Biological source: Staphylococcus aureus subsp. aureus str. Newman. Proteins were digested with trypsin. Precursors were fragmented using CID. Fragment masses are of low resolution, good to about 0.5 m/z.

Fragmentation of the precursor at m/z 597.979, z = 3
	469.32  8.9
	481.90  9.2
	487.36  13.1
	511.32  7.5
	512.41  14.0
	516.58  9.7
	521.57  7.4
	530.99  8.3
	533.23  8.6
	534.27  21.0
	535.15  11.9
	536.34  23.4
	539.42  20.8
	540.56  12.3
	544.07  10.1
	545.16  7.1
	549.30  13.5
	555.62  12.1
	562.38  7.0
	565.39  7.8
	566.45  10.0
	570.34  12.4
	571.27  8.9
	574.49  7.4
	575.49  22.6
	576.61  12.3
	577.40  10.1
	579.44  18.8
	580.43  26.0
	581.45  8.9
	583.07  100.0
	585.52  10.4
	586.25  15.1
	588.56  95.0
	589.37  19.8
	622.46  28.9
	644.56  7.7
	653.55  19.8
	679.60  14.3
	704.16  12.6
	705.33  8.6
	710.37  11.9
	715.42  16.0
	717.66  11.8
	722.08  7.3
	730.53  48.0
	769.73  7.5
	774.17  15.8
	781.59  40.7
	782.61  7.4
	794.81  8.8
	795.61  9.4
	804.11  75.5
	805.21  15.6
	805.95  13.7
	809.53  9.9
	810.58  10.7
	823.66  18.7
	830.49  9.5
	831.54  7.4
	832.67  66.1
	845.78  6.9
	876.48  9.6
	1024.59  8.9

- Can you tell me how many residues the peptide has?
  It contains 15 residues.

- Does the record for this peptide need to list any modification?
  Yes, namely carbamidomethylation on the N-terminus.

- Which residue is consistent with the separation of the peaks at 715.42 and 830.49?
  Gap: 115.07 | Match: aspartate (D) | Residue mass: 115.03

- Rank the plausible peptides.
  [Carbamidomethyl]-AGFTDRKEDIDQLVK (85%)

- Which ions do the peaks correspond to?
  y4-H2O = 469.32 | b8²⁺ = 481.90 | y4 = 487.36 | b9²⁺ = 539.42 | b5 = 549.30 | y10²⁺ = 622.46 | b11-H2O²⁺ = 644.56 | b11²⁺ = 653.55 | y6 = 715.42 | b12²⁺ = 717.66 | y12²⁺ = 730.53 | b13²⁺ = 774.17 | y13²⁺ = 804.11 | b14²⁺ or y14-H2O²⁺ = 823.66 | y7 = 830.49 | y14²⁺ = 832.67

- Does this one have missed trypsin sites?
  The sequence shows 2: after R6 and K7.

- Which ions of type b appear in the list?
  b5, b8, b9, b11, b12 and b13.